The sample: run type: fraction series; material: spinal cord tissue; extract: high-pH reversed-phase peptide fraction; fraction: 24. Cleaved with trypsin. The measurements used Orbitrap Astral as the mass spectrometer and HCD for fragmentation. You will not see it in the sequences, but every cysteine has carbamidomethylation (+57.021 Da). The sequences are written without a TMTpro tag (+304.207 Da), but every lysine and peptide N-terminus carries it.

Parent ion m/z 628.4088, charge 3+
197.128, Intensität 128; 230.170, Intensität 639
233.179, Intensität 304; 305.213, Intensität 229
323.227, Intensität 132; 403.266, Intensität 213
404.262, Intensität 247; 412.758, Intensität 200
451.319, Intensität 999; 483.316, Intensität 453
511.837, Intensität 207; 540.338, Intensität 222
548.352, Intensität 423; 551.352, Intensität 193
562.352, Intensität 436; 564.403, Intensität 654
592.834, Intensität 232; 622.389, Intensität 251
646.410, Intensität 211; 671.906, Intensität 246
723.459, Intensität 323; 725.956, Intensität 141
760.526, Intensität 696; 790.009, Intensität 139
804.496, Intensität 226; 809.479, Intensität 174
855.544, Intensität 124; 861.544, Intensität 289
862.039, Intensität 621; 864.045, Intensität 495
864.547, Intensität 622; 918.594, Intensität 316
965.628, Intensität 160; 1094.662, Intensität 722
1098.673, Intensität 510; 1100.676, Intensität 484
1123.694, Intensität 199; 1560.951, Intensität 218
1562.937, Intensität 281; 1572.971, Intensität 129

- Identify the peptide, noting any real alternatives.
  KLDGTPVIK
Match confidence: near certain, 99%

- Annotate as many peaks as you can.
  451.319: y1
564.403: y2
760.526: y4
918.594: y6
965.628: b3
483.316: b3++
1123.694: b5
562.352: b5++
305.213: cleaved tag

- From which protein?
  Dynein axonemal light chain 1 (DNAL1, Q4LDG9), residues 175 to 183.

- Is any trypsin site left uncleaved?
  1 found, after K1.

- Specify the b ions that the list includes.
  b3 and b5.